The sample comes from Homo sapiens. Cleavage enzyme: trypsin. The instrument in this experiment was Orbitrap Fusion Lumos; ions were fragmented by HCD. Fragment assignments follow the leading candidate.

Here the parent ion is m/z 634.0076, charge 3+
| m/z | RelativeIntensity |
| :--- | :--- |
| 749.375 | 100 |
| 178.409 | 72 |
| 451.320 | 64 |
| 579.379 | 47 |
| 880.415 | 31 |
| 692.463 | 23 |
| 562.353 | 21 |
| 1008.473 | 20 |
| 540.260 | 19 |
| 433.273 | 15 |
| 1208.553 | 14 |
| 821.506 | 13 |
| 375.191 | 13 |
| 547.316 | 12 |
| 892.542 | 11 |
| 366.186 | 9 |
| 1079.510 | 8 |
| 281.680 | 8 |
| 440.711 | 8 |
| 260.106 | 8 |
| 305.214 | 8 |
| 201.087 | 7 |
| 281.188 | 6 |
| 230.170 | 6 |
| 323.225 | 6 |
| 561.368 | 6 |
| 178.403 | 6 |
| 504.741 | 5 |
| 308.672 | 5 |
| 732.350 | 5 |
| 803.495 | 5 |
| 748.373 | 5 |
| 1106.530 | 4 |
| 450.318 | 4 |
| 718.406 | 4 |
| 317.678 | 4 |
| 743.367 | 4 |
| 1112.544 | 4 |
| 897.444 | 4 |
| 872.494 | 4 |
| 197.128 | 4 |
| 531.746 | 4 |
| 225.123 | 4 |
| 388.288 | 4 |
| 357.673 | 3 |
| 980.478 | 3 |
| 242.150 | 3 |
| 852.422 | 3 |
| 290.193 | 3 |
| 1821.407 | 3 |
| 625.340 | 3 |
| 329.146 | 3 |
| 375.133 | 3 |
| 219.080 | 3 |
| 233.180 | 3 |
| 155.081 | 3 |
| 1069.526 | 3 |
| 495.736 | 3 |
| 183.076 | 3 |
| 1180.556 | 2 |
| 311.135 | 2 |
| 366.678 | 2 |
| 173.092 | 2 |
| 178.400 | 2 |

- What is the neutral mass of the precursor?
  Computed: 1899.001 Da. Method: (m/z − 1.00728) × 3.

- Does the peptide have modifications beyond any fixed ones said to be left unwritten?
  Yes. Modification list: a TMTpro tag on the N-terminus and a TMTpro tag on K11.

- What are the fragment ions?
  [(451.320, "y1 +K[TMTpro]"), (579.379, "y2 +Q"), (290.193, "y2 2+"), (692.463, "y3 +L"), (821.506, "y4 +E"), (892.542, "y5 +A"), (433.273, "b1 +[TMTpro]-Q"), (547.316, "b2 +N"), (749.375, "b4 +SD"), (880.415, "b5 +M"), (1008.473, "b6 +Q"), (1079.510, "b7 +A"), (1208.553, "b8 +E"), (561.368, "y2-H2O"), (562.353, "y2-NH3"), (281.680, "y2-NH3 2+"), (803.495, "y4-H2O"), (732.350, "b4-NH3"), (852.422, "a5"), (980.478, "a6"), (1180.556, "a8"), (173.092, "int(AE-CO)"), (183.076, "int(AE-H2O)"), (201.087, "int(AE)"), (242.150, "int(LQ)"), (260.106, "int(MQ)"), (311.135, "int(QAE-H2O)"), (329.146, "int(QAE)"), (375.133, "int(DMQ)"), (305.214, "cleaved tag")]

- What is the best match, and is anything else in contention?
  1) [TMTpro]-QNSDMQAELQK[TMTpro], probability 0.99

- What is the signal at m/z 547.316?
  Ion: b2. m/z: 547.316. Corresponds to the first 2 residues (QN), charge 1+.

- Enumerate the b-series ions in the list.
  b1, b2, b4, b5, b6, b7 and b8.

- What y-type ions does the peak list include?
  y1, y2, y3, y4 and y5.

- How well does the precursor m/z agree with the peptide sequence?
  The computed m/z is 634.0078; the error is therefore -0.4 ppm.